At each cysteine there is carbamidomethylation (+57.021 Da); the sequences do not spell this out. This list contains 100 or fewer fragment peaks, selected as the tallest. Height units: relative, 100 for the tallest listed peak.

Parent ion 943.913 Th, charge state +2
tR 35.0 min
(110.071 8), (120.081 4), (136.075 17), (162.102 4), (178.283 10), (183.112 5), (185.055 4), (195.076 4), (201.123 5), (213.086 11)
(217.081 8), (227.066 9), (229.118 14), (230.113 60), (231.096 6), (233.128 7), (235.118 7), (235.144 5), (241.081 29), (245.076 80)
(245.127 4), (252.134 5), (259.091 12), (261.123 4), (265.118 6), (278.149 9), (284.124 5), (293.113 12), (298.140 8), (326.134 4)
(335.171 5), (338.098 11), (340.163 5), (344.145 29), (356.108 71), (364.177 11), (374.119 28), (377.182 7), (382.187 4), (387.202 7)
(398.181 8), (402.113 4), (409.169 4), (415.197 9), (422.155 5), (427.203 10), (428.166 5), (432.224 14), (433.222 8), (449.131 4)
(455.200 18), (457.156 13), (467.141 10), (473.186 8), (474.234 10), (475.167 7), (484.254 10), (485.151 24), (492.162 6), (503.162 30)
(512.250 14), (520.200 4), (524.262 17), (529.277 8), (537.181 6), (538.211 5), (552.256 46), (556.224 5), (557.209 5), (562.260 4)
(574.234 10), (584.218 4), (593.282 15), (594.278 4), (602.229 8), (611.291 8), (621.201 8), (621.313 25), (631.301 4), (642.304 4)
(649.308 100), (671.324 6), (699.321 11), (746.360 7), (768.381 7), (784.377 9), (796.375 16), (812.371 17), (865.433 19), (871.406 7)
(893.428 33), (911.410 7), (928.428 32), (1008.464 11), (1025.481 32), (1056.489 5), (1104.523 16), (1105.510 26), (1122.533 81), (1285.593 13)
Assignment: EEDEVYPPGPYHPFPN
Match probability: 99%
Monoisotopic mass: 1885.8159 Da; Matched intensity: 58%; Taxon: Homo sapiens; Cleavage: one end was not made by the enzyme; Residues whose order the peaks leave open: P10-Y11, P15-N16
Peak identities: int PPGPYH 649.31 | y10 1122.53 | b3-18 356.11 | y2 230.11 | int PGPYH 552.26 | y8 928.43 | y9 1025.48 | b4 503.16 | b2-18 241.08 | int DEV 344.15 | b3 374.12 | y10-17 1105.51 | b4-18 485.15 | int GPYH 455.20 | imm. Y 136.08 | int PPGPY 512.25 | y11 1285.59 | b2 259.09 | y2-17 213.09 | y9-17 1008.46 | y4 474.23 | a5 574.23 | int YPPG 415.20 | b5 602.23 | int EDEV 473.19 | imm. H 110.07 | int PYH 398.18 | y5 611.29 | y8-17 911.41 | y7 871.41 | y3 377.18 | a4 475.17 | a2 231.10 | int PPG 252.13 | b5-18 584.22 | int HPF 382.19 | int PYHPF 642.30 | imm. F 120.08 | int DEV-18 326.13

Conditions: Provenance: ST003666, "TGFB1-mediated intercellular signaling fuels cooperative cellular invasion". This one is from Homo sapiens. Conditions of this sample: material: conditioned medium; strain: follower subpopulation. Proteins were subjected to digestion with trypsin. Acquisition details: instrument Thermo Orbitrap Fusion Lumos Tribrid, fragmentation HCD.